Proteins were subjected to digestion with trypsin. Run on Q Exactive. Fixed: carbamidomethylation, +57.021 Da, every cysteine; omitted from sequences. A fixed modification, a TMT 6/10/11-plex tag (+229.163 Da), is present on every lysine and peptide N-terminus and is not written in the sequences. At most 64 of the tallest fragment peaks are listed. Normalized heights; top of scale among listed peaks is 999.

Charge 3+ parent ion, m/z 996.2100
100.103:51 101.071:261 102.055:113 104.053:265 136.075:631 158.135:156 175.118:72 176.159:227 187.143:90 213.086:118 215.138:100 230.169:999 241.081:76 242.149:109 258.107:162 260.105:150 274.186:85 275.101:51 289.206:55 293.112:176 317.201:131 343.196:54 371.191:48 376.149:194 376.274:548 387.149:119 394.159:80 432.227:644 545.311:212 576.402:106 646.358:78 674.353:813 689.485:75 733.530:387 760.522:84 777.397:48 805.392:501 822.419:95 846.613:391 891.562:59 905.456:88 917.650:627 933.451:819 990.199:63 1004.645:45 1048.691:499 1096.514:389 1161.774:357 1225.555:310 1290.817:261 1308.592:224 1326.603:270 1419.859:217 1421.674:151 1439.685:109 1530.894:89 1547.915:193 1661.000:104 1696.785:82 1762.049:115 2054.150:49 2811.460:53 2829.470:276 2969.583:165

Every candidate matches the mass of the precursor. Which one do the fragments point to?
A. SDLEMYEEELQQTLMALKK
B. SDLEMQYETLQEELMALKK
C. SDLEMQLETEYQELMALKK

B fits best. A count of matched b and y ions gives 11 for A, 23 for B and 15 for C.

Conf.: near certain, 99%
Assigned peaks: 376.274 y1, 733.530 y2, 846.613 y3, 917.650 y4, 1048.691 y5, 1161.774 y6, 1290.817 y7, 1419.859 y8, 1547.915 y9, 1661.000 y10, 1762.049 y11, 2054.150 y13, 317.201 b1, 432.227 b2, 545.311 b3, 674.353 b4, 805.392 b5, 933.451 b6, 1096.514 b7, 1225.555 b8, 1326.603 b9, 1439.685 b10, 1696.785 b12, 1530.894 y9-NH3, 1308.592 b9-H2O, 1421.674 b10-H2O, 289.206 a1, 646.358 a4, 777.397 a5, 905.456 a6, 990.199 precursor-H2O^3+, 187.143 int. TL-CO, 215.138 int. TL, 242.149 int. LQ, 258.107 int. QE, 260.105 int. MQ, 275.101 int. YE-H2O, 293.112 int. YE, 343.196 int. TLQ, 371.191 int. LQE, 376.149 int. YET-H2O, 387.149 int. QEE, 394.159 int. YET, 101.071 immonium Q, 102.055 immonium E, 104.053 immonium M, 136.075 immonium Y, 230.169 intact tag